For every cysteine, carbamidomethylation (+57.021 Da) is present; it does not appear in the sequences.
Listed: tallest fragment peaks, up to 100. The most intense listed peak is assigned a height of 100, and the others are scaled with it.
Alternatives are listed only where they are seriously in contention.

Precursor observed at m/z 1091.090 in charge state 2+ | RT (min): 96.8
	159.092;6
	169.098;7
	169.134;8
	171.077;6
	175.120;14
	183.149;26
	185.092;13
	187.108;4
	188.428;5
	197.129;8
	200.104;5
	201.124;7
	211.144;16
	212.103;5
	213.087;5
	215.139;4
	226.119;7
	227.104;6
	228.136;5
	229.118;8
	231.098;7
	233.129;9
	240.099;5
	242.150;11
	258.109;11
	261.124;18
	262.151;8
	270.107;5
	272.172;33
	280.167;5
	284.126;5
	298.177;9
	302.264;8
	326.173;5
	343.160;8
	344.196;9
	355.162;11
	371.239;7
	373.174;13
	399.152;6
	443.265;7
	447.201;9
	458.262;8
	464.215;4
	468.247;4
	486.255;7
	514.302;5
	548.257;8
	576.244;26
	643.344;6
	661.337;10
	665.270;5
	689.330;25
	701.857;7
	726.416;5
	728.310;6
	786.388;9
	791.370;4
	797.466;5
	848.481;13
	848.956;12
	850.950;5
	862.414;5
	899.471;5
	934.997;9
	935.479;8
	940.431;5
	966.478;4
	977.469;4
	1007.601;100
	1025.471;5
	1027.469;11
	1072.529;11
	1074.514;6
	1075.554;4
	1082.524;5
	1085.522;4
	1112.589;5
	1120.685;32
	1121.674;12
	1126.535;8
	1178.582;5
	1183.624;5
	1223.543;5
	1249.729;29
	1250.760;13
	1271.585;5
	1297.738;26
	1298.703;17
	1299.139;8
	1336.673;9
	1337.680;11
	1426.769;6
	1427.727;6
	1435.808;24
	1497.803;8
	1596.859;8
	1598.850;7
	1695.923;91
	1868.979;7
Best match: STSPIPYWELPLANQLVPR
Conf.: 0.99
Mods: none
Theoretical neutral mass: 2180.1630 Da
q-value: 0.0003
Species: Ectocarpus siliculosus
Order not fixed by the main ion series: S1-P4, P11-L12, N14-L16
Assigned peaks: 159.092 immonium W, 171.077 b2-H2O, 175.120 y1, 258.109 b3-H2O, 272.172 y2, 280.167 int(SPI-H2O), 298.177 int(SPI), 355.162 b4-H2O, 371.239 y3, 373.174 b4, 447.201 int(PYW), 458.262 a5, 468.247 b5-H2O, 486.255 b5, 576.244 int(PYWE), 689.330 int(PYWEL), 726.416 y6, 786.388 int(PIPYWE), 797.466 y7, 1007.601 y9, 1120.685 y10, 1249.729 y11, 1435.808 y12, 1598.850 y13, 1695.923 y14

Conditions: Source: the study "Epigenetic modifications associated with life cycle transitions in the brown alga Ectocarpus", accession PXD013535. The sample was obtained from Ectocarpus siliculosus. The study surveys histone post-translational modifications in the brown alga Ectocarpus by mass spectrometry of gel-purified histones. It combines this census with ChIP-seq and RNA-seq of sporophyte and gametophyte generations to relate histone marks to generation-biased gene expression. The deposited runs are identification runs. Sample conditions: strain: Ec32; material: histones from isolated nuclei; extract: acid-extracted histones, SDS-PAGE gel band, protease digest. Cleavage enzyme: trypsin. Instrument: Q Exactive HF-X (fragmentation by HCD).